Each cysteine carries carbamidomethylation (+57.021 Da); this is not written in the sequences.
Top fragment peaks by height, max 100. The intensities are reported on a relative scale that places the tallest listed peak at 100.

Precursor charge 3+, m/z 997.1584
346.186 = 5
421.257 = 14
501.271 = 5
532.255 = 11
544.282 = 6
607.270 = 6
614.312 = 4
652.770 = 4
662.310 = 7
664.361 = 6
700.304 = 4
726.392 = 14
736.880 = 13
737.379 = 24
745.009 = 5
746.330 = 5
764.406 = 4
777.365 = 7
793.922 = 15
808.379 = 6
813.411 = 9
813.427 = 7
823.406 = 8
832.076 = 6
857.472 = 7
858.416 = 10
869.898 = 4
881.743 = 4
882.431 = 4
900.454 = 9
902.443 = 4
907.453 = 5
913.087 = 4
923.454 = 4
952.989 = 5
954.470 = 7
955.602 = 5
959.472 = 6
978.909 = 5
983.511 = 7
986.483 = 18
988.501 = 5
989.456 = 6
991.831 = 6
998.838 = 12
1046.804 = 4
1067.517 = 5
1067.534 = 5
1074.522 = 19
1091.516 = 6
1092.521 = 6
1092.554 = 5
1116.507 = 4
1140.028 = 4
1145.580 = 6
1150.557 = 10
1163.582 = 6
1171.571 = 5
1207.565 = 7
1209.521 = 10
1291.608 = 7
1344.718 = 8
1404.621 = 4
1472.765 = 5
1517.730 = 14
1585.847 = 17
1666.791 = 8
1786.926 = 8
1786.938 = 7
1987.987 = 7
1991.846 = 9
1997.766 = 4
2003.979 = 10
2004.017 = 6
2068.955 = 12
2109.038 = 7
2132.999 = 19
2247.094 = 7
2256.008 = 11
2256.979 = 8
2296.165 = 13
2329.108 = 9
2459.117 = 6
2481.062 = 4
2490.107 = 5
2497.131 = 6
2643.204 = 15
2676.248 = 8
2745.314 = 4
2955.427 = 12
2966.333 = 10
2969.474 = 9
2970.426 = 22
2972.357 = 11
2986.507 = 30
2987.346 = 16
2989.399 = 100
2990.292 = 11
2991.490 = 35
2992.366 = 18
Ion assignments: 421.257 y3, 726.392 y6, 813.427 y7, 900.454 y8, 1074.522 y10, 1404.621 y13, 1517.730 y14, 823.406 y15++, 923.454 y17++, 2003.979 y19, 2132.999 y20, 959.472 y26+++, 857.472 b7, 1344.718 b12, 1472.765 b13, 1585.847 b14, 1786.926 b16, 882.431 y8-H2O, 1291.608 y24-H2O++, 2745.314 y25-H2O, 2247.094 b21-NH3
Leading candidate: ILYPQEIESATVQINSESSSSSAFFVR - 0.90
Calculated mass: 2988.4716 Da
Backbone bonds with an ion: 13 of 26
Organism: Chryseobacterium nematophagum
Residues the ladder does not order: L2-I7, S9-A10, T11-V12, N15-S16, S22-F24, F25-R27

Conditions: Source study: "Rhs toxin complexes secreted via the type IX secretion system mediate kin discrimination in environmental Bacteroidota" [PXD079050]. Biological source: Chryseobacterium nematophagum. Experimental condition: material: culture supernatant (secreted proteins); time: overnight culture; extract: TCA precipitation. enzyme=trypsin. Acquisition instrument: timsTOF HT.